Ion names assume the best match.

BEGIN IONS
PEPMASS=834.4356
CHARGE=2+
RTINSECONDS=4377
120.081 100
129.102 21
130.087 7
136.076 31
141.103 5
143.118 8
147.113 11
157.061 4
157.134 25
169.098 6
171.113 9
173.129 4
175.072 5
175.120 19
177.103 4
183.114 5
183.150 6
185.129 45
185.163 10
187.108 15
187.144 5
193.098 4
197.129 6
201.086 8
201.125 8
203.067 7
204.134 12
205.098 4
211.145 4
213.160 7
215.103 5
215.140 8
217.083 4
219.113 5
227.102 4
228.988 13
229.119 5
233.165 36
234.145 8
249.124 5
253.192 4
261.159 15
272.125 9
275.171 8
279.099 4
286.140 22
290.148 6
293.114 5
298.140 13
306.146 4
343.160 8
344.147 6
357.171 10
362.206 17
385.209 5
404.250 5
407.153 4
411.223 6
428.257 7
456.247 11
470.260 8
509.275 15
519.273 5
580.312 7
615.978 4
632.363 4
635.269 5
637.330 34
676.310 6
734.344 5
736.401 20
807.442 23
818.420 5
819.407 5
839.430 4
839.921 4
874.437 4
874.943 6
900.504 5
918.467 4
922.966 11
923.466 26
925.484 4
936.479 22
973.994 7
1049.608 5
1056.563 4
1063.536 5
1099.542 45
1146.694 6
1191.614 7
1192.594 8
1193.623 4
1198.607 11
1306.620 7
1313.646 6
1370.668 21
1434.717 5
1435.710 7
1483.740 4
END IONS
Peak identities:
immonium F	120.081
b2	185.129
y11	1099.542
y7	637.330
immonium Y	136.076
a2	157.134
y9	807.442
y10	936.479
int(IGD)	286.140
y14	1370.668
y1-H2O	129.102
y8	736.401
y4	362.206
y2-NH3	187.108
y5	509.275
y2	204.134
y1	147.113
y12	1198.607
int(IG)	171.113
int(GDV)	272.125
y3	275.171
int(IG-CO)	143.118
b5	470.260
int(EA)	201.086
y6	580.312
y1-NH3	130.087
y13	1313.646
int(IGDV)	385.209
int(YE)	293.114
int(DV)	215.103
int(AF)	219.113
y15	1483.740
y10-H2O	918.467
int(AFS)	306.146
Top hit: IAIGDVYEAVGAFSAGK, near certain
PTMs: none | Elemental formula: C76H118N18O24 | Calculated mass: 1666.8566 Da | Intensity explained: 56% | Order not fixed by the main ion series: I1-A2

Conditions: The sample: organism: Metallosphaera javensis; material: whole cells; treatment: none (host monoculture). Protease: trypsin. Note that the data were acquired on Orbitrap Exploris 480 with HCD fragmentation.